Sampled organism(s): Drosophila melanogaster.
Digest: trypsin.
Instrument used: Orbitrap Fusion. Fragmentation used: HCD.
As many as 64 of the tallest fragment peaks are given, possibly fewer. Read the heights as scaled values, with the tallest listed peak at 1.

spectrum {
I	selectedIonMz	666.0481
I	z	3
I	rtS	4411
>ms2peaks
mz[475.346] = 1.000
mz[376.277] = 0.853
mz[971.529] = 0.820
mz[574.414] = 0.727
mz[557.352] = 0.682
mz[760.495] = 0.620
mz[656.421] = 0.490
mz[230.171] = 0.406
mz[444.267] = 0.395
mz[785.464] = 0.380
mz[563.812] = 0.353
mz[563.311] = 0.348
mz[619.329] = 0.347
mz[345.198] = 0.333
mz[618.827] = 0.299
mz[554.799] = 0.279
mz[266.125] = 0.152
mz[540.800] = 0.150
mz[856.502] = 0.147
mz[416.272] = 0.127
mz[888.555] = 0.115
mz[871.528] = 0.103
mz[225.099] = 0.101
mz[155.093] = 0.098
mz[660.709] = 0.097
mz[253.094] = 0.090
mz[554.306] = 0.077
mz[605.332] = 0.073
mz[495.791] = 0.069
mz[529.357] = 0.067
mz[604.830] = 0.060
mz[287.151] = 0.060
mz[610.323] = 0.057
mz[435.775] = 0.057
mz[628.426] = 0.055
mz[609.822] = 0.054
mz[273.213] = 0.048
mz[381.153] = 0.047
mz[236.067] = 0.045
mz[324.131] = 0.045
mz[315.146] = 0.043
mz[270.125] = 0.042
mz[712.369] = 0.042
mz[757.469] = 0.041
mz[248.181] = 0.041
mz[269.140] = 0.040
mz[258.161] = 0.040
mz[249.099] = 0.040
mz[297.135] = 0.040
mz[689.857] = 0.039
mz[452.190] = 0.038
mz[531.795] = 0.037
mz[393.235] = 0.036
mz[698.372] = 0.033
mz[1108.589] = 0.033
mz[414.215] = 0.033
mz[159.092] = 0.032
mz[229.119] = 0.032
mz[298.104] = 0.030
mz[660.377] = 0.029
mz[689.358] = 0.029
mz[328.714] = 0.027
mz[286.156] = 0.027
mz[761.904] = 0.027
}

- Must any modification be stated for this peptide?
  Yes, it carries a TMT 6/10/11-plex tag on the N-terminus and a TMT 6/10/11-plex tag on K13.

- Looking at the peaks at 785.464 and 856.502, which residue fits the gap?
  The peaks are 71.038 apart, matching alanine (A) with residue mass 71.037.

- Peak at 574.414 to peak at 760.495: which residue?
  A gap of 186.081 fits tryptophan (W), residue mass 186.079.

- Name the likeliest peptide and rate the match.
  (tmt)-DVLVEADHQWVVK(tmt) (0.99)

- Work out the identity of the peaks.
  [(475.346, "y2"), (376.277, "y1"), (971.529, "b7"), (574.414, "y3"), (557.352, "b3"), (760.495, "y4"), (656.421, "b4"), (230.171, "intact tag"), (444.267, "b2"), (785.464, "b5"), (619.329, "b9^2 iso1"), (345.198, "b1"), (618.827, "b9^2"), (554.799, "b8^2"), (266.125, "internal HQ"), (856.502, "b6"), (416.272, "a2"), (888.555, "y5"), (871.528, "y5-NH3"), (225.099, "internal DH-CO"), (253.094, "internal DH"), (529.357, "a3"), (287.151, "internal QW-CO"), (610.323, "b9-H2O^2 iso1"), (628.426, "a4"), (609.822, "b9-H2O^2"), (381.153, "internal DHQ"), (324.131, "internal ADH"), (315.146, "internal QW"), (757.469, "a5"), (258.161, "internal WV-CO"), (452.190, "internal ADHQ"), (1108.589, "b8"), (414.215, "internal QWV"), (159.092, "W immonium"), (229.119, "internal VE"), (660.377, "p-NH3^3"), (286.156, "internal WV")]

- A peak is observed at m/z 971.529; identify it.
  The peak at m/z 971.529 is assigned to b7, which represents the first 7 residues (DVLVEAD), charge 1+.

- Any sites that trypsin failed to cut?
  No.

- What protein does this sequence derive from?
  Serine/threonine-protein kinase tricornered (trc, Q9NBK5), residues 143 to 155.